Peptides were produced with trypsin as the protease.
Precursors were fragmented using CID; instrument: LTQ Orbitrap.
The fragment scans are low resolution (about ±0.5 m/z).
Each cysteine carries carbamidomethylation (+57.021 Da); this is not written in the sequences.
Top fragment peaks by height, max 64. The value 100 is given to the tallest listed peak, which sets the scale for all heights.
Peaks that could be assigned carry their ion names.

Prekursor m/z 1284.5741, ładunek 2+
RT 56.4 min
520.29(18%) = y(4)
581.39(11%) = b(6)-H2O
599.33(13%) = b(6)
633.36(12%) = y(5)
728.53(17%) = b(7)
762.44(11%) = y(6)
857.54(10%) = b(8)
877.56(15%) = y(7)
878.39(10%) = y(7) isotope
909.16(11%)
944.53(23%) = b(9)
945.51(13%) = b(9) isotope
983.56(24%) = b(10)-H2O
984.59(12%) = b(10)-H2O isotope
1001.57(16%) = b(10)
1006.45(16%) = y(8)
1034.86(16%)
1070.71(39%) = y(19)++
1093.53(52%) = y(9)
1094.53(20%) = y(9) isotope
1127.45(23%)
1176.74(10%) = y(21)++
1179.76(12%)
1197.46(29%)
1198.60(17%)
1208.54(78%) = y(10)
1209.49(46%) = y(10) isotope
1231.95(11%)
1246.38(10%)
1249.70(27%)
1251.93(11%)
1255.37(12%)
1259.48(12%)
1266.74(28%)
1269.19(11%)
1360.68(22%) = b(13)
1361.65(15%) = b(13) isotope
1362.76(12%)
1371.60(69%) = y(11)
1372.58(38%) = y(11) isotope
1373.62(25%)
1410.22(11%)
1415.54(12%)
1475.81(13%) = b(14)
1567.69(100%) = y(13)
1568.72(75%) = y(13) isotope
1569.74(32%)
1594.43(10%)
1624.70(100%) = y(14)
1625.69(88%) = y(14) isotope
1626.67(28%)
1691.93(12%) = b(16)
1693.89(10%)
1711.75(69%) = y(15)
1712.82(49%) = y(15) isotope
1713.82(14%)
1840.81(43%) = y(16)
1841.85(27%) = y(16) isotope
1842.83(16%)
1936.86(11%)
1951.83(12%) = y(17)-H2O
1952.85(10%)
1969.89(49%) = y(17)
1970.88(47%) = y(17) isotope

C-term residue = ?
Arginine, i.e. R.

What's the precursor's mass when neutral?
Taking the proton mass 1.00728 off the m/z and then multiplying by 2 gives 2567.134 Da.

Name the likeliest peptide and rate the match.
SEVIAVEESGPVYDSEDELEESR
Probability correct: 99%
Also possible: n/a

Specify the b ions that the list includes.
b6, b7, b8, b9, b10, b13, b14 and b16.